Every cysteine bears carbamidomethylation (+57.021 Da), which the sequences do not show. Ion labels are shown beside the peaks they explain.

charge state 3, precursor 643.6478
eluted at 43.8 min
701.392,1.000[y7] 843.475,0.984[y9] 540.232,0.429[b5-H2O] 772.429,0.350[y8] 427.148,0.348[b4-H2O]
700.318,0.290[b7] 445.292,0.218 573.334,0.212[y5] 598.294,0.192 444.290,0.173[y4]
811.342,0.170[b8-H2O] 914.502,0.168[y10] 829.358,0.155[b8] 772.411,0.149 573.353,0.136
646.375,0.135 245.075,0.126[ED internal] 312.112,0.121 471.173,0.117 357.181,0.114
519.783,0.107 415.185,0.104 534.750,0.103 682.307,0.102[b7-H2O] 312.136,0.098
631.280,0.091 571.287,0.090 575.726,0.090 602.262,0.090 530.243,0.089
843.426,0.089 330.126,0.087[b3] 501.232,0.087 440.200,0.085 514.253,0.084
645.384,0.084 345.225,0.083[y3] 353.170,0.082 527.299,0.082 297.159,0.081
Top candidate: EAEDLAAEWAAAGAEVVAR
Certainty: high, 99%
Competing matches: -
Calculated mass: 1927.9276 Da
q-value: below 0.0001
Organism: Caulobacter vibrioides
Observed mass: 1927.922 Da

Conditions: organism=Caulobacter vibrioides NA1000. Sample details: strain: NA1000; material: whole cells. Protease for the digest: trypsin. The mass spectrometer was timsTOF Pro.